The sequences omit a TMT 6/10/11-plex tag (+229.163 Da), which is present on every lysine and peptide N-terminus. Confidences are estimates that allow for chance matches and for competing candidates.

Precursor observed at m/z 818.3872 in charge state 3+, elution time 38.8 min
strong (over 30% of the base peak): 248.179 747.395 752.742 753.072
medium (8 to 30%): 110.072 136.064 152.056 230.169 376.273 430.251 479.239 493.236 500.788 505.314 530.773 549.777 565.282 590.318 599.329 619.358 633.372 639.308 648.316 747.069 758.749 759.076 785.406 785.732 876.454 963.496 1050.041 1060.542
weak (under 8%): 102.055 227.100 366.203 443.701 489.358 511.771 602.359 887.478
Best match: RFS[Phospho]EGVLQS[Phospho]PSQDQEK - very strong, 99%
Modified residues: phosphorylation on S3 and phosphorylation on S9
Cleavages seen: 9 of 15
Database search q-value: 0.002
Stretches of unproven order: R1-G5, Q8-S9, Q12-D13
Labelled peaks: 102.055 [imm. E], 230.169 [whole tag], 366.203 [b4-H3PO4^2], 376.273 [y1], 443.701 [b5^2], 493.236 [b6^2], 500.788 [b7-H3PO4^2], 505.314 [y2], 530.773 [y7^2], 549.777 [b7^2], 565.282 [y8-H3PO4^2], 602.359 [b3-H3PO4], 633.372 [y3], 648.316 [b9-H3PO4^2], 876.454 [y5], 887.478 [b6-H3PO4], 963.496 [y6], 1060.542 [y7]

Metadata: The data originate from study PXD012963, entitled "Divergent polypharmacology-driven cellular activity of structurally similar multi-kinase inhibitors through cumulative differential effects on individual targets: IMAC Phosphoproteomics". Biological source: Homo sapiens. Sample conditions: strain: NCI-H1155; material: cells; health: lung cancer cell line; dose: 1 µM; time: 3 h; extract: IMAC phosphopeptide enrichment; tmt channels: DMSO vehicle, foretinib, cabozantinib (duplicates each). Protein cleavage by trypsin. The mass spectrometer used for acquisition was Q Exactive.